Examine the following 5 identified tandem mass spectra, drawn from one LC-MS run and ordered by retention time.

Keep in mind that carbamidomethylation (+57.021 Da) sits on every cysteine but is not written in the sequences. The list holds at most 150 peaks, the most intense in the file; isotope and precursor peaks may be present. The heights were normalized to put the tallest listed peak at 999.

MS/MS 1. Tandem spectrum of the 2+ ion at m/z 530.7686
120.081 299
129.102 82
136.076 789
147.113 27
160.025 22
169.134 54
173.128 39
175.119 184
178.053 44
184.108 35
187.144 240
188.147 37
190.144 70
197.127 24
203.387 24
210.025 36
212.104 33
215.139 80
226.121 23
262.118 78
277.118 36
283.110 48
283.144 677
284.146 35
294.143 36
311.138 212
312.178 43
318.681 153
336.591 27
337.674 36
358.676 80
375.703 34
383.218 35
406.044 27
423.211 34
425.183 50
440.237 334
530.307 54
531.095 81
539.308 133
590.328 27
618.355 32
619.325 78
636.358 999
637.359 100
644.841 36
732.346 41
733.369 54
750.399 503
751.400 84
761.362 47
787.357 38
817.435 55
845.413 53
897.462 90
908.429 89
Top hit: YFNPVGAHR
Confidence in the match: 99%
Formula: C49H69N15O12 | Intensity explained: 77% | Order not shown by the fragments: none
Matched peaks: 120.08 [imm. F]; 136.08 [imm. Y]; 169.13 [int(PV-CO)]; 175.12 [y1]; 184.11 [int(NP-CO)]; 197.13 [int(PV)]; 212.10 [int(NP)]; 262.12 [int(FN)]; 283.14 [a2]; 284.15 [a2 iso1]; 311.14 [b2]; 312.18 [y2]; 318.68 [y6++]; 375.70 [y7++]; 383.22 [y3]; 423.21 [y4-NH3]; 425.18 [b3]; 440.24 [y4]; 539.31 [y5]; 619.33 [y6-NH3]; 636.36 [y6]; 637.36 [y6 iso1]; 733.37 [y7-NH3]; 750.40 [y7]; 751.40 [y7 iso1]; 897.46 [y8]

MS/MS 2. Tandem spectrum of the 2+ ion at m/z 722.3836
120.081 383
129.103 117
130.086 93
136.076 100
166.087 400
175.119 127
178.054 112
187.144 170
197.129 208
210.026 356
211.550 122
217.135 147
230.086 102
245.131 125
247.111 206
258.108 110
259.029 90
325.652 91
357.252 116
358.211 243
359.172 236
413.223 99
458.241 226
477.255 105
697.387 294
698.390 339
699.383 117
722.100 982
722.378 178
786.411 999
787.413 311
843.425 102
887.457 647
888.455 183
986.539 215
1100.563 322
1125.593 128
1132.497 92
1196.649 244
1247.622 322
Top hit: VPFNVTPGSEQIR
Confidence in the match: 99%
Formula: C64H102N18O20 | Intensity explained: 44% | Order not shown by the fragments: V1-P2, P7-I12
Matched peaks: 120.08 [imm. F]; 175.12 [y1]; 197.13 [b2]; 217.14 [int(PF-CO)]; 245.13 [int(PF)]; 258.11 [int(EQ)]; 359.17 [int(PFN)]; 458.24 [b4]; 786.41 [y7]; 787.41 [y7 iso1]; 887.46 [y8]; 888.46 [y8 iso1]; 986.54 [y9]; 1100.56 [y10]

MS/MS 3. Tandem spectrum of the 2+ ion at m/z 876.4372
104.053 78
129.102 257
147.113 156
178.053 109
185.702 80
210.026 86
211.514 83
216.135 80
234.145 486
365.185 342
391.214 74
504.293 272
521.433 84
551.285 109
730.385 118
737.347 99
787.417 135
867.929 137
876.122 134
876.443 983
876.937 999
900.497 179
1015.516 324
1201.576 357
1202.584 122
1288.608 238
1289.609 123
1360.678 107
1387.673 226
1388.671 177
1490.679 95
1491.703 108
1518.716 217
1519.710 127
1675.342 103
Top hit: RYALPEGIDADSVMSK
Confidence in the match: 99%
Formula: C75H122N20O26S | Intensity explained: 60% | Order not shown by the fragments: R1-A3, P5-E6, A10-D11
Matched peaks: 104.05 [imm. M]; 129.10 [y1-H2O]; 147.11 [y1]; 216.14 [y2-H2O]; 234.15 [y2]; 365.19 [y3]; 391.21 [b3]; 504.29 [b4]; 551.29 [y5]; 730.39 [b6]; 737.35 [y7]; 787.42 [b7]; 867.93 [parent-NH3++]; 900.50 [b8]; 1015.52 [b9]; 1201.58 [b11]; 1202.58 [b11 iso1]; 1288.61 [b12]; 1289.61 [b12 iso1]; 1387.67 [b13]; 1388.67 [b13 iso1]; 1518.72 [b14]; 1519.71 [b14 iso1]

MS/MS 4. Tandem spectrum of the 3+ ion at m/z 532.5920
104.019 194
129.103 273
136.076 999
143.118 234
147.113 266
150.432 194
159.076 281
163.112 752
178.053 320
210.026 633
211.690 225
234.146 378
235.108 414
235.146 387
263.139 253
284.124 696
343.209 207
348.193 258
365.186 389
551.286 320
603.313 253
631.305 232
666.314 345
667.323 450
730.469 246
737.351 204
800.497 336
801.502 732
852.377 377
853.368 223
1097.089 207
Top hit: YALPEGIDADSVMSK
Confidence in the match: 99%
Formula: C69H110N16O25S | Intensity explained: 48% | Order not shown by the fragments: Y1-A2, P4-G6, S11-V12
Matched peaks: 129.10 [y1-H2O]; 136.08 [imm. Y]; 147.11 [y1]; 234.15 [y2]; 235.11 [b2]; 284.12 [int(PEG)]; 348.19 [b3]; 365.19 [y3]; 551.29 [y5]; 603.31 [a6]; 631.31 [b6]; 666.31 [y6]; 737.35 [y7]; 852.38 [y8]

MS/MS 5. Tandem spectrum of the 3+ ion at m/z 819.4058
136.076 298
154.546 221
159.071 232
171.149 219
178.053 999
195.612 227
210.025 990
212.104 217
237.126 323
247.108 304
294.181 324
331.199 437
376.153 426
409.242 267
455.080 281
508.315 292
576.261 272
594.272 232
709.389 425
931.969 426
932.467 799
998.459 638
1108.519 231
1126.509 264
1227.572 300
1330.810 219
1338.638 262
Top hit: YTEVTPPTLVQTQCEGGSTLFK
Confidence in the match: 90%
Formula: C108H170N26O37S | Intensity explained: 57% | Order not shown by the fragments: Y1-T5, P6-Q11, C14-E15, G16-S18, T19-L20, F21-K22
Matched peaks: 136.08 [imm. Y]; 237.13 [a2]; 247.11 [b2-H2O]; 294.18 [y2]; 376.15 [b3-H2O]; 409.24 [int(PPTL)]; 508.32 [y4]; 576.26 [b5-H2O]; 594.27 [b5]; 709.39 [y7]; 931.97 [y17++]; 932.47 [y17++ iso1]; 998.46 [y9]; 1108.52 [y10-H2O]; 1126.51 [y10]; 1227.57 [y11]

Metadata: The proteins underwent trypsin digestion. Spectra were recorded on Q Exactive using HCD fragmentation.